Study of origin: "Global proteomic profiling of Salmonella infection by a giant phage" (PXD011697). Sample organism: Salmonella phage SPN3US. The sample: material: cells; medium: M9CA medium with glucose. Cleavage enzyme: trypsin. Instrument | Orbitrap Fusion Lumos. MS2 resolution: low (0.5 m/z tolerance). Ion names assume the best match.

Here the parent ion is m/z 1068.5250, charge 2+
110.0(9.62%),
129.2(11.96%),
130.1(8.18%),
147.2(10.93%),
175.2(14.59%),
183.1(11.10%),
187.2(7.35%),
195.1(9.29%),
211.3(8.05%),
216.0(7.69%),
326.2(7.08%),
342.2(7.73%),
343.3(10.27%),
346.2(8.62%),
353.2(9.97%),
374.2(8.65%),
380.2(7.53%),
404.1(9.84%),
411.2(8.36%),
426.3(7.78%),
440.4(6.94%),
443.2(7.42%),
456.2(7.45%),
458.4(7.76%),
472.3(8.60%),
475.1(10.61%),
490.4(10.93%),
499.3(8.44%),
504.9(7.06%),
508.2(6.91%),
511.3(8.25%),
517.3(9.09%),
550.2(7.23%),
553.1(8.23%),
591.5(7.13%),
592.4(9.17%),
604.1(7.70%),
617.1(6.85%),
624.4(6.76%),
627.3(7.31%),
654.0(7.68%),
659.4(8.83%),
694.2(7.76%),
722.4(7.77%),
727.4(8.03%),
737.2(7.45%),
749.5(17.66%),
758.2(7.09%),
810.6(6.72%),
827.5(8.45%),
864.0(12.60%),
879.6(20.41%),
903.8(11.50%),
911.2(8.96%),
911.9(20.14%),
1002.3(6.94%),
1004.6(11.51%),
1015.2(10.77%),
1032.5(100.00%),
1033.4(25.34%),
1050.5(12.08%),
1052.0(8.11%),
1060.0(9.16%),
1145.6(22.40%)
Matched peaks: 175.2 [y1] | 187.2 [a2] | 472.3 [y4-18] | 490.4 [y4] | 499.3 [b5-18] | 517.3 [b5] | 604.1 [b6] | 749.5 [y6] | 810.6 [y14(2+)] | 1032.5 [y9] | 1033.4 [y9 13C] | 1145.6 [y10]
Best hit: ITSSQSMQQLPADMQTTLR
Confidence in the match: 90%
Elemental formula: C87H150N26O32S2; Calculated monoisotopic mass: 2135.0351 Da; Explained intensity: 34%; Measured neutral mass: 2135.035 Da; Stretches of unproven order: I1-Q5, M7-Q9, P11-D13, M14-Q15, T16-L18